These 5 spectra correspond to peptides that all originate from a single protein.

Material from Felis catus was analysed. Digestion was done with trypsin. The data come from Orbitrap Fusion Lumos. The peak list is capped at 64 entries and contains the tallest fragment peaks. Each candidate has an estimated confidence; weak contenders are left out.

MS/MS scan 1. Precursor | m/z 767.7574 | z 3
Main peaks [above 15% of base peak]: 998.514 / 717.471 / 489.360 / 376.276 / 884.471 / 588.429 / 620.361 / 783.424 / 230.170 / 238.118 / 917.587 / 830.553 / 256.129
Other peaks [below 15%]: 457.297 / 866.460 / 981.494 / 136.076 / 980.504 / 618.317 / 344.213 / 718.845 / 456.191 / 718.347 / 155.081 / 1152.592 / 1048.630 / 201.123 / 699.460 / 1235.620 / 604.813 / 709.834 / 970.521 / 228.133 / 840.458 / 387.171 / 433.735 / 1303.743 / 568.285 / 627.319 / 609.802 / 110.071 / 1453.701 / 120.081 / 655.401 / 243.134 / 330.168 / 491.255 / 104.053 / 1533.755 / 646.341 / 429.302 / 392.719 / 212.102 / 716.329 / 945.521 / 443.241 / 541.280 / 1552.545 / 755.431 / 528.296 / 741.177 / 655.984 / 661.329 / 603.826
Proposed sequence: (+229.16)-NLYYTNPGTMSIEVLK(+229.16)
How sure: 99%
Fragment ions:
104.053 imm(M)
136.076 imm(Y)
155.081 int. PG
201.123 int. SI
212.102 int. NP
230.170 whole tag
238.118 int. PGT-H2O
243.134 int. IE
256.129 int. PGT
330.168 int. SIE
344.213 b1
376.276 y1
387.171 int. PGTM
429.302 a2
457.297 b2
489.360 y2
588.429 y3
620.361 b3
699.460 y4-H2O
717.471 y4
755.431 a4
783.424 b4
830.553 y5
866.460 b5-H2O
884.471 b5
917.587 y6
970.521 y15-H2O(2+)
980.504 b6-H2O
981.494 b6-NH3
998.514 b6
1048.630 y7
1152.592 b8
1235.620 b9-H2O
1303.743 y10
1453.701 b11-H2O

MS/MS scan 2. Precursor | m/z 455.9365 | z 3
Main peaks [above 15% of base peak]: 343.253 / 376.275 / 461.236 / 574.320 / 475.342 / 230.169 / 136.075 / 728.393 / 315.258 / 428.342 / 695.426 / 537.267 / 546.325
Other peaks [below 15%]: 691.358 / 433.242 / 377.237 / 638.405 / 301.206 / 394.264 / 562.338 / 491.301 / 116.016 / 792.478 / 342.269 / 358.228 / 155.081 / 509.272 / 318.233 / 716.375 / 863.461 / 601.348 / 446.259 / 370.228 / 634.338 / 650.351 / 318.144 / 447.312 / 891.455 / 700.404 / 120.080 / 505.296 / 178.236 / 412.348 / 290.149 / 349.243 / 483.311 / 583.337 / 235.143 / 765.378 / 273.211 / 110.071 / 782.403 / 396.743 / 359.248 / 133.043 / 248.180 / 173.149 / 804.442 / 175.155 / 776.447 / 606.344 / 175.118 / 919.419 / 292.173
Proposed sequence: (+229.16)-AC(+57.02)LPGYVK(+229.16)
How sure: 99%
Fragment ions:
133.043 imm(C(cam))
136.075 imm(Y)
155.081 int. PG
230.169 whole tag
273.211 a1
301.206 b1
318.144 int. PGY
359.248 y1-NH3
376.275 y1
396.743 y5(2+)
433.242 a2
461.236 b2
475.342 y2
546.325 a3
574.320 b3
638.405 y3
695.426 y4
700.404 a5
728.393 b5
792.478 y5
863.461 a6
891.455 b6

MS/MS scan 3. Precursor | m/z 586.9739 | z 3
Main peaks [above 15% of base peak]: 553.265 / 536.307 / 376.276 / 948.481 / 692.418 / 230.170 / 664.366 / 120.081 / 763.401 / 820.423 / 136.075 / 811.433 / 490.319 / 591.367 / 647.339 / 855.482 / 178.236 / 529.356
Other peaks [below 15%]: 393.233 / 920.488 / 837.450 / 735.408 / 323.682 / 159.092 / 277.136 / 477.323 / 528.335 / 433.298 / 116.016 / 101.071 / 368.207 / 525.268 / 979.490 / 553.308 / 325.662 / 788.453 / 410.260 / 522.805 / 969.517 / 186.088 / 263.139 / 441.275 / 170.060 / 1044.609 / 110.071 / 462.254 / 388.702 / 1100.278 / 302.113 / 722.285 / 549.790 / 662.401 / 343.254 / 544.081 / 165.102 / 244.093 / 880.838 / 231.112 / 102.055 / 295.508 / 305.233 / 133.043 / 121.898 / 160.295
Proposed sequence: (+229.16)-YC(+57.02)PLGQFQC(+57.02)K(+229.16)
How sure: 99%
Fragment ions:
101.071 imm(Q)
120.081 imm(F)
133.043 imm(C(cam))
136.075 imm(Y)
186.088 int. GQ
230.170 whole tag
376.276 y1
393.233 b1
525.268 a2
536.307 y2
553.265 b2
647.339 y3-NH3
664.366 y3
735.408 a4
763.401 b4
811.433 y4
820.423 b5
920.488 a6
948.481 b6
979.490 y6-NH3

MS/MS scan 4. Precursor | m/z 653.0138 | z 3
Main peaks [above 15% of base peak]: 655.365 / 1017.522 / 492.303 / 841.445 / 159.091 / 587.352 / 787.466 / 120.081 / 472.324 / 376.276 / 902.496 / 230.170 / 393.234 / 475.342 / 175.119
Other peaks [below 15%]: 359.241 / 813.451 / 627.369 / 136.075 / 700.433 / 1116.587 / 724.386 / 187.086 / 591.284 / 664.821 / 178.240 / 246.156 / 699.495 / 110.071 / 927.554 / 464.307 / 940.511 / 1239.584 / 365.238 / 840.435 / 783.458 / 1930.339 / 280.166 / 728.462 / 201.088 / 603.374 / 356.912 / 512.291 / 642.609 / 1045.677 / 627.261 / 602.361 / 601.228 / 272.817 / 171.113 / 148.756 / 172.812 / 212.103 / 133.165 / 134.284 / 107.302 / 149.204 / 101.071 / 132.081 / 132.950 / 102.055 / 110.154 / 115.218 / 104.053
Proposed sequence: (+229.16)-YVYWVDDSLDIIAR
How sure: 99%
Fragment ions:
136.075 imm(Y)
159.091 imm(W)
175.119 y1
230.170 whole tag
246.156 y2
359.241 y3
365.238 a1
393.234 b1
464.307 a2
472.324 y4
492.303 b2
587.352 y5
627.369 a3
655.365 b3
700.433 y6
787.466 y7
813.451 a4
841.445 b4
902.496 y8
940.511 b5
1017.522 y9
1116.587 y10
1239.584 b8-H2O

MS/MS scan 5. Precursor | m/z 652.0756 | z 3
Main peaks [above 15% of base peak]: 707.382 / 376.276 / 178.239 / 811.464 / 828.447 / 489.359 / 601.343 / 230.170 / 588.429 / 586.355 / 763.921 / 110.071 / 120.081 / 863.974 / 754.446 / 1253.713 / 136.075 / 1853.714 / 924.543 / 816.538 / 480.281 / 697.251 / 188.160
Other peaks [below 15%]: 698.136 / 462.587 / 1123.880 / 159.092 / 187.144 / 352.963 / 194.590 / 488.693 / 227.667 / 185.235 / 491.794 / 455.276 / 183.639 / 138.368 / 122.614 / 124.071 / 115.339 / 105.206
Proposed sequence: (+229.16)-LGWPAGITLDIVLK(+229.16)
How sure: 99%
Fragment ions:
159.092 imm(W)
230.170 whole tag
376.276 y1
489.359 y2
586.355 b3
588.429 y3
754.446 b5
811.464 b6
816.538 y5
924.543 b7
1253.713 b10

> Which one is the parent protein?
EGF-like domain-containing protein (LRP2, A0ABI8A380).